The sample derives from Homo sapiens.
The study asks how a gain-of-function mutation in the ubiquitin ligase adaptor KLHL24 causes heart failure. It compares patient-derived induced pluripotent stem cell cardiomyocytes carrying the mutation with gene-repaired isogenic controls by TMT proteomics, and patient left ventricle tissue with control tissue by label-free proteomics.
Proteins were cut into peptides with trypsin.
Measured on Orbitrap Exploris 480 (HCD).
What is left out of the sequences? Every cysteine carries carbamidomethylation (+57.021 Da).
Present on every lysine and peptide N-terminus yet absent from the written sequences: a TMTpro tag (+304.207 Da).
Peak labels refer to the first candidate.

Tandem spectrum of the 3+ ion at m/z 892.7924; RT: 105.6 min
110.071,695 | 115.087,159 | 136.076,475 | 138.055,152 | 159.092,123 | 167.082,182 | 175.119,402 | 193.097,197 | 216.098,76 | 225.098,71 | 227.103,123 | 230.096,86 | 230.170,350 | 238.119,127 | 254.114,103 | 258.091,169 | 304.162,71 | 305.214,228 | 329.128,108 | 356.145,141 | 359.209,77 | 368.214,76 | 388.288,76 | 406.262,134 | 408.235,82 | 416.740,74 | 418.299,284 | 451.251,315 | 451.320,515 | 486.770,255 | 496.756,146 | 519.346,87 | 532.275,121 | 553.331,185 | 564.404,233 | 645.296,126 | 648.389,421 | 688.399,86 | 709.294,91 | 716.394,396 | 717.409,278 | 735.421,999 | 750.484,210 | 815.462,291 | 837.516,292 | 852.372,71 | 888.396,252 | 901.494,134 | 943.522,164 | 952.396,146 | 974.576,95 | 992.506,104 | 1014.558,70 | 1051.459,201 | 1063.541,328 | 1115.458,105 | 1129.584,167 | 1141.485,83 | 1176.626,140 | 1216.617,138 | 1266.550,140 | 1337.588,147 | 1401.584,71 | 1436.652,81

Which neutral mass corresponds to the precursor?
It is 2675.355 Da, since (m/z − 1.00728) × 3 gives that value.

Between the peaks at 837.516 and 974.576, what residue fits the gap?
Here the gap is 137.060, a match for histidine (H) with its residue mass of 137.059.

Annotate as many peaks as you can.
451.320  y1 +K
564.404  y2 +I
750.484  y3 +W
837.516  y4 +S
974.576  y5 +H
406.262  b1 +T
553.331  b2 +F
716.394  b3 +Y
815.462  b4 +V
943.522  b5 +Q
1014.558  b6 +A
1129.584  b7 +D
1216.617  b8 +S
688.399  a3
356.145  int PEE
110.071  imm. H
136.076  imm. Y
159.092  imm. W
305.214  tag ion

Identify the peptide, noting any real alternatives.
TFYVQADSPEEMHSWIK
Confidence in the match: confident